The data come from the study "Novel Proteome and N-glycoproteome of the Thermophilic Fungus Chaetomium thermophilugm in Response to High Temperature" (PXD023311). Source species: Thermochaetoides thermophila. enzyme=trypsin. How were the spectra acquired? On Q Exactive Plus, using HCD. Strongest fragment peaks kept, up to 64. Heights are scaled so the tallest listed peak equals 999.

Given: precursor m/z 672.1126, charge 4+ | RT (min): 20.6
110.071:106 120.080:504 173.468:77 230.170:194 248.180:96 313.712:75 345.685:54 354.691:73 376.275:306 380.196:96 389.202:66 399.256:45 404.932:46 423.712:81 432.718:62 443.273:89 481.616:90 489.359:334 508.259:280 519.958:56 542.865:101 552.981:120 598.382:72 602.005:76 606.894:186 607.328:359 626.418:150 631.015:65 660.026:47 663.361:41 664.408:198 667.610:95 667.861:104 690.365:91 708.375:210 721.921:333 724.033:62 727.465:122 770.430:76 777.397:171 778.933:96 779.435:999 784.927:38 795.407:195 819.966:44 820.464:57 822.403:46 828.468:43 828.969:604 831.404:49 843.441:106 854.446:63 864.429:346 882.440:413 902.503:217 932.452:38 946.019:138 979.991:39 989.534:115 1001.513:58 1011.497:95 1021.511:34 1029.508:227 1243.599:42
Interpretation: [+229.1629]-YDVTSSFVDDDQK[+229.1629]THLK[+229.1629] (secure)
Formula: C111[13C]12H192N25[15N]3O38
Bond coverage: 15 of 16
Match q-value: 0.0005
Source protein: Rho GDP-dissociation inhibitor-like protein (CTHT_0036910, G0S7N0)
Protein positions: 198-214
Taxon: Chaetomium thermophilum
Measured neutral mass: 2684.421 Da
Interpreted peaks:
110.071: Imm-H
120.080: Imm-F
230.170: tag ion
313.712: y3(2+)
376.275: y1
404.932: y6(3+)
443.273: y7(3+)
481.616: y8(3+)
489.359: y2
508.259: b2
519.958: y9(3+)
542.865: y5(2+)
552.981: y10(3+)
598.382: y6-NH3(2+)
602.005: y11(3+)
606.894: y6(2+)
607.328: b3
626.418: y3
631.015: y12(3+)
660.026: y13(3+)
664.408: y7(2+)
667.610: precursor-H2O(4+)
667.861: precursor-NH3(4+)
690.365: b4-H2O
708.375: b4
721.921: y8(2+)
727.465: y4
770.430: y9-H2O(2+)
777.397: b5-H2O
779.435: y9(2+)
795.407: b5
819.966: y10-H2O(2+)
820.464: y10-H2O(2+) isotope
828.969: y10(2+)
854.446: a6
864.429: b6-H2O
882.440: b6
902.503: y11(2+)
946.019: y12(2+)
979.991: b13(2+)
989.534: y13(2+)
1001.513: a7
1011.497: b7-H2O
1021.511: b14-H2O(2+)
1029.508: b7
1243.599: b9